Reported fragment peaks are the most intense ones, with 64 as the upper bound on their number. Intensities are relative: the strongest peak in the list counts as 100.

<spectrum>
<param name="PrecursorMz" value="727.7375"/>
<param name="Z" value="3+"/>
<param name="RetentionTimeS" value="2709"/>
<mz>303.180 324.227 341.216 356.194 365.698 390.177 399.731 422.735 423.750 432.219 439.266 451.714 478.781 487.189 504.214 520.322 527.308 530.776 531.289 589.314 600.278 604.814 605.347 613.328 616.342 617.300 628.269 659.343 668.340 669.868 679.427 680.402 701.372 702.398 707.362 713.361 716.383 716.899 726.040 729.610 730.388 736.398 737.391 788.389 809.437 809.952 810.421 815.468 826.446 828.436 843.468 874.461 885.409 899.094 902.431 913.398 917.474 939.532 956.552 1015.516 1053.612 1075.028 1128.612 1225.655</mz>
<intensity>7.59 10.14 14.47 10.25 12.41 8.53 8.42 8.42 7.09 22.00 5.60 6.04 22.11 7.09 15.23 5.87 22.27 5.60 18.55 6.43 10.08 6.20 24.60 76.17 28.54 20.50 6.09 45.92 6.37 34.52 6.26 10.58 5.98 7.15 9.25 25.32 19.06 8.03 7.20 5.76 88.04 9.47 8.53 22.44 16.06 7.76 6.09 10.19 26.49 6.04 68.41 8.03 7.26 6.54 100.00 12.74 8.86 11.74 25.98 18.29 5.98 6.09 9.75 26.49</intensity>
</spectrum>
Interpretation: IINFQNILPLINEQVEQR
Conf.: confident, 99%
Lower-ranked matches: -
Share of listed intensity explained: 66%
Bonds covered: 13 of 17
Observed mass: 2180.191 Da
Ion assignments:
  303.180 y2+
  432.219 y3+
  531.289 y4+
  659.343 y5+
  788.389 y6+
  902.431 y7+
  451.714 y7++
  1015.516 y8+
  1128.612 y9+
  1225.655 y10+
  613.328 y10++
  669.868 y11++
  341.216 b3+
  616.342 b5+
  730.388 b6+
  843.468 b7+
  956.552 b8+
  1053.612 b9+
  885.409 y7-NH3+
  604.814 y10-NH3++
  713.361 b6-NH3+
  826.446 b7-NH3+
  939.532 b8-NH3+
  324.227 ILP internal
  356.194 QNI internal
  390.177 NFQ internal

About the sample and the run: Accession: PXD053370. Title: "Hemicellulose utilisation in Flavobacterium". Organism(s): Flavobacterium sp. F52. Cultures harvested at mid-late growth, lysed by boiling in LDS buffer, single SDS-PAGE gel band excised, reduced/alkylated, trypsin digested; nanoLC-ESI-MS/MS on Orbitrap Fusion, 60 min gradient, 25 cm column; MaxQuant LFQ. Sample conditions: strain: DSM2064 (UW101); material: whole cells; medium: minimal A medium with glucose. Cleaved with trypsin. What were the spectra measured on? Orbitrap Fusion.